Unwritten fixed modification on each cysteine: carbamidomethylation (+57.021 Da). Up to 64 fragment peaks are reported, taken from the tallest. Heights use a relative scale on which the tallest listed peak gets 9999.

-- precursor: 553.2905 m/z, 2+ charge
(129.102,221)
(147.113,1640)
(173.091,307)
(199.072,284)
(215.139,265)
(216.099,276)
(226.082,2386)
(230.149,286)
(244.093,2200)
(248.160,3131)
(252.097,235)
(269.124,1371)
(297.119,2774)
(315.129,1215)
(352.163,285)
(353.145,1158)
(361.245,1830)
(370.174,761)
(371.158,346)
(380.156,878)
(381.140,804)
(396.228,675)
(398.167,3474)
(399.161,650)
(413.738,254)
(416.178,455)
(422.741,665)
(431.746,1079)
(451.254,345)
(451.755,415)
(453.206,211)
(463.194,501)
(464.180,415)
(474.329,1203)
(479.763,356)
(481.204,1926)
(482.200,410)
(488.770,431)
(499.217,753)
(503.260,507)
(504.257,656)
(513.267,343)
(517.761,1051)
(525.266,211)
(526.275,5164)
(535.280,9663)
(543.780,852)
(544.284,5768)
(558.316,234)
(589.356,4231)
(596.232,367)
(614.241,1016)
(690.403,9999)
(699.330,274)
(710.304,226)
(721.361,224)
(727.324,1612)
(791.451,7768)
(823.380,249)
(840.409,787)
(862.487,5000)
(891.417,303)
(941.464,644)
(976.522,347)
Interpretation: ENATTDLLTK
How sure: 0.99
Lower-ranked matches: n/a
Mods: none
Theoretical neutral mass: 1104.5663 Da
Precursor error: +0.2 ppm
Explained intensity: 67%
Stretches of unproven order: none
Fragment assignments: y1+ 147.113; y2+ 248.160; y3+ 361.245; y4+ 474.329; y5+ 589.356; y6+ 690.403; y7+ 791.451; y7++ 396.228; y8+ 862.487; y8++ 431.746; y9+ 976.522; y9++ 488.770; b2+ 244.093; b3+ 315.129; b4+ 416.178; y1-H2O+ 129.102; y2-H2O+ 230.149; y8-H2O++ 422.741; y9-H2O++ 479.763; b2-H2O+ 226.082; b3-H2O+ 297.119; b4-H2O+ 398.167; b5-H2O+ 499.217; b6-H2O+ 614.241; b7-H2O+ 727.324; b8-H2O+ 840.409; b9-H2O+ 941.464; a2+ 216.099; parent-H2O++ 544.284; int. AT 173.091; int. LT 215.139

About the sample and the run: Sample conditions: run type: standard. Fragmentation = HCD. No biological sample was used; the peptides were synthesised.